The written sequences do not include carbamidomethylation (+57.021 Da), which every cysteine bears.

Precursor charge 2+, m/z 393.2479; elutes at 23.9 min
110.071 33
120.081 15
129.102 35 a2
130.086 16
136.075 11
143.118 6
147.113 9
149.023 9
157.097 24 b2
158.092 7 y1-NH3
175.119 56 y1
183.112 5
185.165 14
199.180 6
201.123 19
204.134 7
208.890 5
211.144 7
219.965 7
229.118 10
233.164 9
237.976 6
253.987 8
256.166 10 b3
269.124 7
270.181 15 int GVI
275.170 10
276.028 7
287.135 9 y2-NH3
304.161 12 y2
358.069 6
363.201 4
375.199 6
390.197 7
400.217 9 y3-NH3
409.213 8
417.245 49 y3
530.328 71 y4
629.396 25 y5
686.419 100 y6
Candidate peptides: {"VGVIIER": 0.99}
Monoisotopic mass: 784.4807 Da
Cleavages seen: 6 of 6
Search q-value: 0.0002
Order taken from the database: none

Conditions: Digestion was done with trypsin. Spectra were acquired by HCD fragmentation; the instrument was Q Exactive.